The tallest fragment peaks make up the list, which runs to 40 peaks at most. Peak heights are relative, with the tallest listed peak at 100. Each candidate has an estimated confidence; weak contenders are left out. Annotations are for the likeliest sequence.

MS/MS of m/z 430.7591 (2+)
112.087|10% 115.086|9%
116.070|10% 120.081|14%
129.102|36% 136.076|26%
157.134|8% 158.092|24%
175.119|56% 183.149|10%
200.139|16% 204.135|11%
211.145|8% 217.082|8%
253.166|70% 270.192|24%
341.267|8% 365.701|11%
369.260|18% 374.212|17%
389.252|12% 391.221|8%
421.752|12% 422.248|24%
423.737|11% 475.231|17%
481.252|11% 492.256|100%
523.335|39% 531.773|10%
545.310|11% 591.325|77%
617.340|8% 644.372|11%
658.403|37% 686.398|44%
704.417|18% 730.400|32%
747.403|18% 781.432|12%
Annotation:
175.12: y1
492.26: y4
591.33: y5
270.19: b2
369.26: b3
523.34: b5
686.40: b6
158.09: y1-NH3
475.23: y4-NH3
730.40: y6-NH3
365.70: y6-NH3(2+)
253.17: b2-NH3
341.27: a3
658.40: a6
421.75: precursor-H2O(2+)
422.25: precursor-NH3(2+)
112.09: R-NH3 immonium
136.08: Y immonium
Call: IRVPGYR [99%]
Chemical formula: C39H65N13O9
Mass error: +1.0 ppm
Cleavages seen: 4 of 6
Protein match: Multifunctional fusion protein (secD, B2UL50)
Position in protein: 174-180

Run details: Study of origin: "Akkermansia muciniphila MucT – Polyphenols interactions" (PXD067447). Organism(s): Akkermansia muciniphila ATCC BAA-835. Conditions of this sample: strain: MucT (ATCC BAA-835); material: cells; medium: basal medium; treatment: vehicle control; time: 21 h. Enzyme: trypsin. Peptides were fragmented with HCD and the spectra were recorded on Orbitrap Exploris 480.